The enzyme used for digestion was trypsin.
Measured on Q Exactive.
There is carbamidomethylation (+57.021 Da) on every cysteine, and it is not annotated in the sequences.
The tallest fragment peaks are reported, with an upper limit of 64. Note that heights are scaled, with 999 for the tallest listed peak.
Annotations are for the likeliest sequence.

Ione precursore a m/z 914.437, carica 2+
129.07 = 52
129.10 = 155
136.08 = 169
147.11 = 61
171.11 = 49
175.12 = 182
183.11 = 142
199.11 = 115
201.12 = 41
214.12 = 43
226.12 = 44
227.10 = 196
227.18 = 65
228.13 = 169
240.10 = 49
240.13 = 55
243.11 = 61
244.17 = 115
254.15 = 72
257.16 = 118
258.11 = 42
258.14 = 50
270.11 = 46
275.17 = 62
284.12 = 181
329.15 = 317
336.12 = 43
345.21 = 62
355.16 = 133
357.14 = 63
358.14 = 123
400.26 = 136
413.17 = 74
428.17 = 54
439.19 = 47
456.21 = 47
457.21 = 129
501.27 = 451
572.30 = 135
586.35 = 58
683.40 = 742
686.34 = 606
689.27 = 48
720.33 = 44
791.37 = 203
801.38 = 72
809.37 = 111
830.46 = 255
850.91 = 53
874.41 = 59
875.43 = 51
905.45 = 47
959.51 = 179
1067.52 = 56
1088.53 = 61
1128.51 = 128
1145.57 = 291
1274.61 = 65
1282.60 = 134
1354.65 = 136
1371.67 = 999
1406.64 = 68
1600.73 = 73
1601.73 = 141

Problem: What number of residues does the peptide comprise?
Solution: Peptide length = 17 residues.

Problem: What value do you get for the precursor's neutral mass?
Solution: Neutral mass = 2 × (m/z − 1.00728) = 1826.859 Da.

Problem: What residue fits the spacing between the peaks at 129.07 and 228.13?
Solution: For a gap of 99.06, the match is valine (V), with residue mass 99.07.

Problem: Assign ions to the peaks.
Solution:
y1	147.11
y2	244.17
y3	400.26
y4	586.35
y5	683.40
y6	830.46
y7	959.51
y9	1145.57
y10	1274.61
y11	1371.67
y11^2+	686.34
y14	1600.73
b2	129.07
b3	228.13
b6	457.21
y1-H2O	129.10
y11-NH3	1354.65
b6-H2O	439.19
int(AV)	171.11
int(PE-CO)	199.11
int(VGG)	214.12
int(PE)	227.10
int(GDP)	270.11
int(PEG)	284.12
int(VGGD)	329.15
int(PEGE)	413.17

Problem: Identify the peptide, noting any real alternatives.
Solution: GAVGGDPEGEEFPWRPK
Probability correct: 0.99
Could also be: -

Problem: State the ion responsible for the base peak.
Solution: That's y11 at m/z 1371.67, in other words the last 11 residues (PEGEEFPWRPK), charge 1+.

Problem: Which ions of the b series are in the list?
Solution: b2, b3 and b6.

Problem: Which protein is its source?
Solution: Thioredoxin domain-containing protein (PANT1444_LOCUS3038, A0A7S0E2L2), residues 273 to 289.